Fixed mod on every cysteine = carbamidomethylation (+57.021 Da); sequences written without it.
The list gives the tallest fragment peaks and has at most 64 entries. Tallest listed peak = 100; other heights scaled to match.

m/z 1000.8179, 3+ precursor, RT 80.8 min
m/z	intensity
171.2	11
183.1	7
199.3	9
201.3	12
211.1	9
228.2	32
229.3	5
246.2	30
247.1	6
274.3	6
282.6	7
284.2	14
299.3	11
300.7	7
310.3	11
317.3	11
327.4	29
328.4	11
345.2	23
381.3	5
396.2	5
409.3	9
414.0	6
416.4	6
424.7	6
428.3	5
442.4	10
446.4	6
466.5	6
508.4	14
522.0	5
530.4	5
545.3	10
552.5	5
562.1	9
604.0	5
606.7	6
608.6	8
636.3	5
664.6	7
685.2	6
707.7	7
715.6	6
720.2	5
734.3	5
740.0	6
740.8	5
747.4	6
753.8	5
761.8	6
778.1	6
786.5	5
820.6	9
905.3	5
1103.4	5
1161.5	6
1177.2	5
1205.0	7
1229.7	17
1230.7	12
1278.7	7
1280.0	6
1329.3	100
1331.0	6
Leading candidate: SGTVPTPLVVGLGAACELAQQEMEYDHK
Posterior probability: 90%
Chemical formula: C129H206N34O44S2 | Calculated monoisotopic mass: 2999.4369 Da | Precursor error: -1.7 ppm | Cleavages seen: 7 of 27 | Source protein: Cysteine desulfurase (Nfs1, Q9Z1J3) | Location: 295-322 | Neutral mass: 2999.432 Da | Residues whose order the peaks leave open: S1-T3, P7-G13, A14-L18, A19-D26, H27-K28
Peaks accounted for: 284.2 [y2], 1278.7 [y10], 608.6 [y15^3], 1229.7 [y22^2], 246.2 [b3], 345.2 [b4], 442.4 [b5], 381.3 [y3-H2O], 545.3 [y4-NH3], 228.2 [b3-H2O], 317.3 [a4]

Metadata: The study covers Homo sapiens and Mus musculus. The digesting enzyme was trypsin. Instrument = Orbitrap Fusion Lumos; fragmentation = HCD. Fragment m/z values are accurate only to about 0.5.